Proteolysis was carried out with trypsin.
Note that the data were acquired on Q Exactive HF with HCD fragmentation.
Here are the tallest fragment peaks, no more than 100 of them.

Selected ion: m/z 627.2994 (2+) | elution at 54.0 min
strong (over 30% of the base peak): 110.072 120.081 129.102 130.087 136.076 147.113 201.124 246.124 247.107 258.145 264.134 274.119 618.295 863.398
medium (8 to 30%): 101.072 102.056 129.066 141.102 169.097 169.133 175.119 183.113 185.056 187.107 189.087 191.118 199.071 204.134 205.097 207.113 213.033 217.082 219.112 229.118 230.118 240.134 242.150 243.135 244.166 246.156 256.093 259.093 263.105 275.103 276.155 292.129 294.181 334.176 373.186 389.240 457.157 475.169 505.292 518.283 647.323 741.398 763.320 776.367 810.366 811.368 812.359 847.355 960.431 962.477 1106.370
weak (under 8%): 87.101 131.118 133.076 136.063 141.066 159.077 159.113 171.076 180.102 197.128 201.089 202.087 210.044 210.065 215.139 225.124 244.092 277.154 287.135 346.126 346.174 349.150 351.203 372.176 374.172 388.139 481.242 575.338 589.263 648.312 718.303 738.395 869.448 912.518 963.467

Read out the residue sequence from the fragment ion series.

Precursor: m/z 627.2994; charge: 2+; neutral mass: 1252.584 Da.

Beginning at water plus a proton (19.018), read the y ions from the C-terminus:
y1 147.113: +128.095 = K
y2 276.155: +129.042 = E
y3 389.240: +113.085 = L/I
y4 518.283: +129.043 = E
y5 647.323: +129.040 = E
y6 776.367: +129.044 = E
y7 863.398: +87.031 = S
y8 962.477: +99.079 = V
What remains between the final y ion and the whole peptide (MH+)? 291.11 = tentatively Q + Y, order unknown

From these steps alone: [291.11]VSEEELEK. Each L may be isoleucine.

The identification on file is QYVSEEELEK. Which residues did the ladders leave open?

QY weighs 291.122, for the gap of 291.11.
The whole peptide comes to 1252.582 Da, against 1252.584 measured.

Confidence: confident, 99%
Annotation: 101.072 -> a1; 102.056 -> Imm-E; 129.102 -> y1-18; 130.087 -> y1-17; 136.076 -> Imm-Y; 147.113 -> y1; 258.145 -> y2-18; 264.134 -> a2; 274.119 -> b2-18; 275.103 -> b2-17; 276.155 -> y2; 292.129 -> b2; 346.126 -> int SEE; 372.176 -> int EEL; 373.186 -> b3-18; 374.172 -> b3-17; 389.240 -> y3; 475.169 -> int SEEE; 518.283 -> y4; 589.263 -> b5-18; 618.295 -> p-18^2+; 647.323 -> y5; 718.303 -> b6-18; 776.367 -> y6; 847.355 -> b7-18; 863.398 -> y7; 960.431 -> b8-18; 962.477 -> y8